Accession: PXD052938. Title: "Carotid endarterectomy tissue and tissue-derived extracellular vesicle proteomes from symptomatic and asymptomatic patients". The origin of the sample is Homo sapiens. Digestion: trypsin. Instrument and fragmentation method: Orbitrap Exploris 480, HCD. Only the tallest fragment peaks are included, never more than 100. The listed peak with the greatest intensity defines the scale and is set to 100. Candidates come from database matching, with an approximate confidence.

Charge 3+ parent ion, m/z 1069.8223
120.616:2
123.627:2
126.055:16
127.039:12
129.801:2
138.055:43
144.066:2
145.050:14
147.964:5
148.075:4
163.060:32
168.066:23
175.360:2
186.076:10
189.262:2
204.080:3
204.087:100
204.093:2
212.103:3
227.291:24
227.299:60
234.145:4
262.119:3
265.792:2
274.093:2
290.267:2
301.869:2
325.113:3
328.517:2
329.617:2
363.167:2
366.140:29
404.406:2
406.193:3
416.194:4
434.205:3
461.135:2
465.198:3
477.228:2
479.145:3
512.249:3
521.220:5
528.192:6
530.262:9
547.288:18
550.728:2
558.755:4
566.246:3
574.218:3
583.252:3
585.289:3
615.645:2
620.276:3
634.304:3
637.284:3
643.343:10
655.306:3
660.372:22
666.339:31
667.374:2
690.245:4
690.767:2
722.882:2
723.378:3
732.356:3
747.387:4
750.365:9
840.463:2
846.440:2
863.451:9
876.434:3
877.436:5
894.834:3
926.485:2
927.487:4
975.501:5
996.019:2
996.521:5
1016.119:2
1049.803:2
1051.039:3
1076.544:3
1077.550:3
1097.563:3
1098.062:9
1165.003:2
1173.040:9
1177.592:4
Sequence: N[+1216.4229]FTALIPGTTVEILDGDSK, probability 0.90
PTMs: an N-glycan of composition HexNAc2Hex5 on N1 | Chemical formula: C134H219N23O66 | Precursor mass error: -1.1 ppm | Matched intensity: 53% | Bond coverage: 14 of 18 | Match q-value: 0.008 | Protein match: Integrin beta-5 (ITGB5, P18084) | Residues: 347-365 | Taxon: Homo sapiens | Observed mass: 3206.445 Da | Order not fixed by the main ion series: N1-F2, P7-G8, G16-D17, S18-K19
What each peak is: 234.145 y2 +SK, 406.193 y4 +GD, 521.220 y5 +D, 634.304 y6 +L, 747.387 y7 +I, 876.434 y8 +E, 975.501 y9 +V, 1076.544 y10 +T, 1177.592 y11 +T, 666.339 y13++ +PG, 722.882 y14++ +I, 262.119 b2 +NF, 363.167 b3 +T, 434.205 b4 +A, 547.288 b5 +L, 660.372 b6 +I, 416.194 b4-H2O, 530.262 b5-NH3, 643.343 b6-NH3, 138.055 oxonium HexNAc fragment, 144.066 oxonium HexNAc fragment, 168.066 oxonium HexNAc-2H2O, 186.076 oxonium HexNAc-H2O, 204.087 oxonium HexNAc, 366.140 oxonium HexHexNAc, 528.192 oxonium Hex2HexNAc, 996.019 Y0++, 1097.563 Y1++, 585.289 PGTTVE internal, 723.378 y14++ M+1, 1077.550 y10 M+1